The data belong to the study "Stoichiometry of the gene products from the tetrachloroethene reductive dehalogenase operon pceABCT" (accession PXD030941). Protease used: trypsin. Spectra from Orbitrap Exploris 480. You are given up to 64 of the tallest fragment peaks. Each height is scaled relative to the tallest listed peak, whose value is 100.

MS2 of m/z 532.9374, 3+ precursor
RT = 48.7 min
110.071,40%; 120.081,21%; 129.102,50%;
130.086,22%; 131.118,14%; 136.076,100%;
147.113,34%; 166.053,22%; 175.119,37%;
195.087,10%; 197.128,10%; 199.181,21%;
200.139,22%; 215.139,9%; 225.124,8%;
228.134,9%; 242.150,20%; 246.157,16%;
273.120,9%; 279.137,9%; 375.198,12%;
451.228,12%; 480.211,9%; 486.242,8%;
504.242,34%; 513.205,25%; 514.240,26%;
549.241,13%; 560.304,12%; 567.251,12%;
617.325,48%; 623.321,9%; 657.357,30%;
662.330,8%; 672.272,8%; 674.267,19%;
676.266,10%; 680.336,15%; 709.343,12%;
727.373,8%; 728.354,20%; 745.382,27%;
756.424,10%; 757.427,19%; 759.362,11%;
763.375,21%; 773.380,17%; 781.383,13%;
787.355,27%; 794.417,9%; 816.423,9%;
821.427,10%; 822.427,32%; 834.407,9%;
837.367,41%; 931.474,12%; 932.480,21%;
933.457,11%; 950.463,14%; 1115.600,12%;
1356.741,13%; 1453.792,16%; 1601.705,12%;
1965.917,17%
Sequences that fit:
1. EQHTALTAQLEEAR	0.99
Theoretical neutral mass: 1595.7903 Da
Mass error: +0.0 ppm
Intensity explained: 28%
Backbone bonds with an ion: 9 of 13
Measured neutral mass: 1595.790 Da
What each peak is: 175.119: y1+ +R, 246.157: y2+ +A, 375.198: y3+ +E, 504.242: y4+ +E, 617.325: y5+ +L, 745.382: y6+ +Q, 816.423: y7+ +A, 567.251: b5+, 680.336: b6+ +L, 781.383: b7+ +T, 727.373: y6-H2O+, 728.354: y6-NH3+, 549.241: b5-H2O+, 662.330: b6-H2O+, 763.375: b7-H2O+, 834.407: b8-H2O+, 110.071: immonium H